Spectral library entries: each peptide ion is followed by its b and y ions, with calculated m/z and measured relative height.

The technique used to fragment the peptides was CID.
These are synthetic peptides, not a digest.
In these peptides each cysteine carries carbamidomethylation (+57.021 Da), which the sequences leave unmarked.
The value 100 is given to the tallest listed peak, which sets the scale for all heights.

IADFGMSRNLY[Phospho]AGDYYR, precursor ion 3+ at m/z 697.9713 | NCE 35
300.155 (7) b(3)+
338.182 (2) y(2)+
372.669 (1) y(6)++
447.224 (3) b(4)+
494.184 (1) y(7)++
496.735 (5) b(9)++
501.246 (6) y(3)+
504.245 (3) b(5)+
550.726 (6) y(8)++
553.277 (11) b(10)++
607.748 (3) y(9)++
616.273 (4) y(4)+
635.286 (7) b(6)+
673.294 (20) y(5)+
674.791 (24) b(11)++
685.798 (12) y(10)++
729.314 (18) y(11)++
738.821 (2) b(13)++
744.331 (27) y(6)+
794.834 (5) y(12)++
796.334 (3) b(14)++
823.345 (56) y(13)++
878.419 (4) b(8)+
896.879 (29) y(14)++
954.393 (100) y(15)++
987.361 (13) y(7)+
989.911 (13) y(16)++
992.462 (4) b(9)+

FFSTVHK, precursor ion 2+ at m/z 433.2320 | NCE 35
147.113 (3) y(1)+
284.172 (3) y(2)+
295.144 (27) b(2)+
359.698 (6) y(6)++
382.176 (3) b(3)+
383.240 (3) y(3)+
484.288 (7) y(4)+
571.320 (100) y(5)+
718.388 (12) y(6)+
719.351 (11) b(6)+

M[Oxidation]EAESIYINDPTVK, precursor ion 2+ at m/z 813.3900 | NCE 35
277.085 (7) b(2)+
348.122 (10) b(3)+
444.282 (20) y(4)+
477.165 (14) b(4)+
559.309 (9) y(5)+
564.197 (5) b(5)+
673.352 (33) y(6)+
675.351 (2) y(12)++
677.281 (16) b(6)+
786.436 (34) y(7)+
840.344 (8) b(7)+
949.499 (100) y(8)+
953.428 (7) b(8)+
1062.583 (18) y(9)+
1067.471 (4) b(9)+
1149.615 (33) y(10)+
1182.498 (14) b(10)+
1278.658 (18) y(11)+
1279.551 (8) b(11)+
1349.695 (12) y(12)+
1479.667 (4) b(13)+

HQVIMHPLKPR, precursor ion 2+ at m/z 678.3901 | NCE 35
266.125 (22) b(2)+
272.172 (17) y(2)+
365.193 (16) b(3)+
373.692 (2) b(6)++
400.267 (7) y(3)+
439.755 (1) y(7)++
478.277 (19) b(4)+
478.760 (4) b(8)++
496.297 (4) y(8)++
513.351 (3) y(4)+
542.808 (1) b(9)++
545.831 (10) y(9)++
591.334 (4) b(10)++
609.318 (68) b(5)+
610.404 (100) y(5)+
746.377 (37) b(6)+
747.462 (57) y(6)+
843.429 (1) b(7)+
878.503 (45) y(7)+
956.513 (9) b(8)+
991.587 (62) y(8)+
1084.608 (21) b(9)+
1090.655 (91) y(9)+
1181.661 (1) b(10)+
1218.714 (9) y(10)+

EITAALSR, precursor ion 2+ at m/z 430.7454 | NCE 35
175.119 (5) y(1)+
243.134 (10) b(2)+
262.151 (100) y(2)+
309.682 (33) y(6)++
344.182 (2) b(3)+
375.235 (89) y(3)+
415.219 (2) b(4)+
446.272 (74) y(4)+
486.256 (3) b(5)+
517.309 (22) y(5)+
599.340 (2) b(6)+
618.357 (40) y(6)+

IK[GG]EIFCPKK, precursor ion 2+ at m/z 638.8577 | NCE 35
275.208 (3) y(2)+
356.229 (13) b(2)+
372.261 (22) y(3)+
373.216 (3) b(5)++
485.272 (19) b(3)+
532.291 (20) y(4)+
565.805 (2) b(8)++
582.316 (65) y(8)++
598.356 (13) b(4)+
679.360 (29) y(5)+
745.424 (15) b(5)+
792.444 (35) y(6)+
905.455 (34) b(6)+
921.486 (100) y(7)+
1002.508 (2) b(7)+
1130.603 (9) b(8)+
1163.624 (2) y(8)+

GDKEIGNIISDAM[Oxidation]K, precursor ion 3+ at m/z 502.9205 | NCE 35
284.126 (3) y(5)++
301.151 (2) b(3)+
340.668 (33) y(6)++
357.674 (4) b(7)++
365.185 (3) y(3)+
397.210 (9) y(7)++
414.217 (54) b(8)++
430.193 (1) b(4)+
454.231 (2) y(8)++
470.759 (81) b(9)++
480.212 (12) y(4)+
482.742 (9) y(9)++
514.275 (3) b(10)++
543.277 (5) b(5)+
567.244 (100) y(5)+
571.788 (2) b(11)++
600.299 (2) b(6)+
667.853 (3) y(12)++
680.328 (78) y(6)+
680.824 (31) b(13)++
714.342 (17) b(7)+
725.366 (2) y(13)++
793.412 (3) y(7)+
827.426 (39) b(8)+
907.455 (1) y(8)+

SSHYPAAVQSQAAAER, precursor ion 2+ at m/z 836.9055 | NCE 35
312.130 (12) b(3)+
375.199 (1) y(3)+
446.236 (2) y(4)+
475.194 (23) b(4)+
517.273 (2) y(5)+
599.812 (2) y(12)++
643.283 (3) b(6)+
645.331 (1) y(6)+
681.344 (8) y(13)++
714.321 (5) b(7)+
732.363 (5) y(7)+
749.850 (25) b(15)++
793.390 (1) y(15)++
813.389 (7) b(8)+
860.422 (9) y(8)+
941.448 (3) b(9)+
959.490 (8) y(9)+
1030.528 (4) y(10)+
1101.565 (3) y(11)+
1198.617 (100) y(12)+
1227.575 (2) b(12)+
1298.612 (2) b(13)+
1361.681 (10) y(13)+
1498.692 (2) b(15)+

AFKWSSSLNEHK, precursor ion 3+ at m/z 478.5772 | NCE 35
147.113 (4) y(1)+
219.113 (8) b(2)+
264.132 (2) y(4)++
267.147 (2) b(4)++
284.172 (7) y(2)+
310.663 (2) b(5)++
320.674 (6) y(5)++
347.208 (5) b(3)+
354.179 (3) b(6)++
364.190 (13) y(6)++
397.695 (1) b(7)++
407.706 (9) y(7)++
413.214 (4) y(3)+
451.222 (15) y(8)++
454.237 (2) b(8)++
511.259 (4) b(9)++
527.257 (47) y(4)+
533.287 (6) b(4)+
544.262 (60) y(9)++
575.780 (3) b(10)++
608.309 (100) y(10)++
620.319 (6) b(5)+
640.341 (15) y(5)+
644.309 (9) b(11)++
681.844 (18) y(11)++
707.351 (5) b(6)+
727.373 (14) y(6)+
794.383 (11) b(7)+
814.405 (6) y(7)+
901.437 (3) y(8)+
907.467 (2) b(8)+
1087.517 (5) y(9)+

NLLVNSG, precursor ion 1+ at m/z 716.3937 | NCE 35
228.134 (8) b(2)+
277.114 (3) y(3)+
341.218 (94) b(3)+
376.183 (22) y(4)+
440.287 (100) b(4)+
489.267 (21) y(5)+
554.330 (42) b(5)+
602.351 (3) y(6)+
641.362 (83) b(6)+

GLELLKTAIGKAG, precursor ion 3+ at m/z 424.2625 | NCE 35
147.076 (2) y(2)+
171.113 (15) b(2)+
223.142 (6) y(5)++
258.661 (5) y(6)++
300.155 (9) b(3)+
309.184 (13) y(7)++
327.713 (15) b(6)++
332.193 (26) y(4)+
373.232 (20) y(8)++
378.237 (9) b(7)++
413.239 (10) b(4)+
413.755 (18) b(8)++
445.277 (34) y(5)+
470.297 (14) b(9)++
486.316 (33) y(10)++
498.808 (2) b(10)++
516.314 (6) y(6)+
526.324 (10) b(5)+
550.837 (100) y(11)++
562.856 (1) b(11)++
607.379 (3) y(12)++
617.362 (10) y(7)+
654.419 (4) b(6)+
755.466 (3) b(7)+
826.503 (6) b(8)+

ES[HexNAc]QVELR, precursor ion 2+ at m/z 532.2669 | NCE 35
175.119 (13) y(1)+
288.203 (62) y(2)+
322.690 (5) y(5)++
417.246 (100) y(3)+
420.161 (6) b(2)+
467.746 (2) y(6)++
516.314 (33) y(4)+
548.220 (1) b(3)+
644.373 (15) y(5)+
647.288 (4) b(4)+
776.331 (7) b(5)+

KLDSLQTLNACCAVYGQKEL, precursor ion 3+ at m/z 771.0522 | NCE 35
242.186 (3) b(2)+
261.145 (2) y(2)+
287.663 (2) y(5)++
357.213 (5) b(3)+
369.195 (3) y(6)++
389.239 (19) y(3)+
444.245 (5) b(4)+
450.263 (8) b(8)++
454.248 (5) y(8)++
507.285 (6) b(9)++
517.298 (5) y(4)+
534.263 (13) y(9)++
542.803 (11) b(10)++
557.329 (18) b(5)+
574.320 (32) y(5)+
622.819 (24) b(11)++
649.797 (16) y(11)++
685.388 (77) b(6)+
702.834 (10) b(12)++
706.818 (39) y(12)++
737.383 (92) y(6)+
738.353 (69) b(13)++
763.361 (32) y(13)++
786.436 (10) b(7)+
787.887 (27) b(14)++
813.884 (8) y(14)++
836.451 (10) y(7)+
869.419 (63) b(15)++
877.914 (10) y(15)++
897.929 (16) b(16)++
899.520 (21) b(8)+
907.488 (6) y(8)+
934.456 (10) y(16)++
961.959 (52) b(17)++
977.972 (6) y(17)++
1013.563 (5) b(9)+
1026.006 (100) b(18)++
1035.485 (2) y(18)++
1067.519 (8) y(9)+
1084.600 (6) b(10)+
1090.527 (69) b(19)++
1092.027 (37) y(19)++
1227.550 (5) y(10)+
1244.630 (3) b(11)+
1298.587 (3) y(11)+
1412.630 (5) y(12)+
1737.830 (3) b(15)+